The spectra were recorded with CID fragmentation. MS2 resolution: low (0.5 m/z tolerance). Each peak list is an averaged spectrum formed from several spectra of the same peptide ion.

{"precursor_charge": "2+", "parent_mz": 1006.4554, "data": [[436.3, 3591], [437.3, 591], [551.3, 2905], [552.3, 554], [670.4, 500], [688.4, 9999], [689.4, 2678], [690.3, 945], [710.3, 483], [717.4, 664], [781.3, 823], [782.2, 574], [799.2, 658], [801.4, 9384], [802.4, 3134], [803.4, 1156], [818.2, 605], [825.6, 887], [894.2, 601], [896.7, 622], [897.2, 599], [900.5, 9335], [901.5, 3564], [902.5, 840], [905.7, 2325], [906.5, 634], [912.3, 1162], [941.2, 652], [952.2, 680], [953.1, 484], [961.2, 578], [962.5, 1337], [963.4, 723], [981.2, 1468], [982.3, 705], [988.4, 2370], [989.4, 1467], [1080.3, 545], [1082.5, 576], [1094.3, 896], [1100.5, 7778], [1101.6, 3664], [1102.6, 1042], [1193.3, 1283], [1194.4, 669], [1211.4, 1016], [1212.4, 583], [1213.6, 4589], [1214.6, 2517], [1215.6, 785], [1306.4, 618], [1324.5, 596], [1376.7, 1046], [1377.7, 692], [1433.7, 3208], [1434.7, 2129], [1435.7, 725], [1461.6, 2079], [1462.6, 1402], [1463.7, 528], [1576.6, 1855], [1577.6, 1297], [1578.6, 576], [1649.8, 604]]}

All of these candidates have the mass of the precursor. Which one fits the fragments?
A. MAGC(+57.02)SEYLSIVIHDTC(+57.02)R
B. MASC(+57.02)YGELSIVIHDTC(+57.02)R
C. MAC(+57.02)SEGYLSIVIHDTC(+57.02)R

Choice C (MAC(+57.02)SEGYLSIVIHDTC(+57.02)R). Matched fragment ions of the b and y series: 16 for A, 17 for B and 21 for C.

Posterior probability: 99%
Assignments: 436.3 y3 | 551.3 y4 | 688.4 y5 | 801.4 y6 | 900.5 y7 | 1100.5 y9 | 1213.6 y10 | 1376.7 y11 | 1433.7 y12 | 717.4 y12(2+) | 825.6 y14(2+) | 905.7 y15(2+) | 941.2 y16(2+) | 799.2 b7 | 912.3 b8 | 1211.4 b11 | 1324.5 b12 | 1461.6 b13 | 1576.6 b14 | 670.4 y5-H2O | 1082.5 y9-H2O | 781.3 b7-H2O | 894.2 b8-H2O | 981.2 b9-H2O | 1094.3 b10-H2O | 437.3 y3 M+1 | 552.3 y4 M+1 | 689.4 y5 M+1 | 802.4 y6 M+1 | 901.5 y7 M+1 | 982.3 b9-H2O M+1 | 1101.6 y9 M+1 | 1212.4 b11 M+1 | 1214.6 y10 M+1 | 1377.7 y11 M+1 | 1434.7 y12 M+1 | 1462.6 b13 M+1 | 1577.6 b14 M+1